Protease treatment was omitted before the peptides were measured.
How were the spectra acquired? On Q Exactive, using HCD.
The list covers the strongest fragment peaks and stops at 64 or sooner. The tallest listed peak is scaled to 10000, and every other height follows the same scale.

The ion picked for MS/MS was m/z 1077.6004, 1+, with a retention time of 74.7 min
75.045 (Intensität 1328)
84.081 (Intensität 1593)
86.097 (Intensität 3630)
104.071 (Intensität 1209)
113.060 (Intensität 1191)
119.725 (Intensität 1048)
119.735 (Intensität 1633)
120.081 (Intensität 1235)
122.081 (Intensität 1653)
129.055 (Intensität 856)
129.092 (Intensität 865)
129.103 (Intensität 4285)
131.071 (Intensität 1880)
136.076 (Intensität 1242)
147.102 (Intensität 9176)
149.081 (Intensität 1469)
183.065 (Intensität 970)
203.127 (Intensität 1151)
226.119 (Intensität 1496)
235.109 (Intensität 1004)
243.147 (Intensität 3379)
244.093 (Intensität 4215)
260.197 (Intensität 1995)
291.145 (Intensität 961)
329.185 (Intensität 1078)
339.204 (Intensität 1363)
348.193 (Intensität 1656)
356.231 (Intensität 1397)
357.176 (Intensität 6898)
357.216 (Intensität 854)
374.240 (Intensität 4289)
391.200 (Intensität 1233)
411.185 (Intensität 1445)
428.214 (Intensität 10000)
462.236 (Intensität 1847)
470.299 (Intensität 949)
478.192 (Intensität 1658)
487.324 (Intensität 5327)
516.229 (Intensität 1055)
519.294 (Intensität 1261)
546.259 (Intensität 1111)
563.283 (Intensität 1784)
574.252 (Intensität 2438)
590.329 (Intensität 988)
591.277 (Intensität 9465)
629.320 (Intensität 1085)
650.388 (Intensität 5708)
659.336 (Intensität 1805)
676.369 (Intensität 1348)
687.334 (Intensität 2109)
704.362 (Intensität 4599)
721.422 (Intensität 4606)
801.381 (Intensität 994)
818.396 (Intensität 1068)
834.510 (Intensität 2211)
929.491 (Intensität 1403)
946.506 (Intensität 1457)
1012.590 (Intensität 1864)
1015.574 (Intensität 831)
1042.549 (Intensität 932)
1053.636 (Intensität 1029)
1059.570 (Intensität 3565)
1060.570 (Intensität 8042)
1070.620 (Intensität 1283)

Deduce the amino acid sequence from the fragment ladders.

The precursor m/z of 1077.6004 at charge 1+ translates to a neutral mass of 1076.593 Da.

Stepping through the y ions from the C-terminus, beginning from water plus a proton (19.018):
y2 260.197: +241.179 = tentatively K + L/I, order unknown
y3 374.240: +114.043 = N
y4 487.324: +113.084 = L/I
y5 650.388: +163.064 = Y
y6 721.422: +71.034 = A
y7 834.510: +113.088 = L/I
Subtracting the last y ion from MH+: 243.09 = tentatively D + Q, or E + N, or G + W, order unknown

The b-ion series, read from the N-terminus, with a start of 1.007 (one proton):
b2 244.093: +243.086 = tentatively D + Q, or E + N, or G + W, order unknown
b3 357.176: +113.083 = L/I
b4 428.214: +71.038 = A
b5 591.277: +163.063 = Y
b6 704.362: +113.085 = L/I
b8 946.506: +242.144 = tentatively E + L/I, or K + N, order unknown
Gap between the last b ion and the whole peptide (MH+, less water): 113.08 = L/I

Between the cleavages of b 946.506 and y 260.197, by the precursor mass: 128.10 = K

Partial sequence: [243.086]LAYLNKL. L stands for leucine or isoleucine, which have the same mass.

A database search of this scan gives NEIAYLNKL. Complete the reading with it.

The gap of 243.086 is NE, calculated 243.086.
Total: 1076.587 Da calculated, 1076.593 Da from the precursor.

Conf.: probable, 90%
Fragment assignments:
260.20	y2 +KL
374.24	y3 +N
487.32	y4 +L
650.39	y5 +Y
721.42	y6 +A
834.51	y7 +I
244.09	b2 +NE
357.18	b3 +I
428.21	b4 +A
591.28	b5 +Y
704.36	b6 +L
946.51	b8 +NK
356.23	y3-H2O
470.30	y4-NH3
411.19	b4-NH3
574.25	b5-NH3
687.33	b6-NH3
801.38	b7-NH3
329.19	a3
563.28	a5
676.37	a6
1060.57	precursor-NH3
235.11	internal-AY
243.15	internal-NK
348.19	internal-IAY
391.20	internal-YLN
462.24	internal-AYLN
519.29	internal-YLNK
84.08	K-NH3 immonium
86.10	L/I immonium
136.08	Y immonium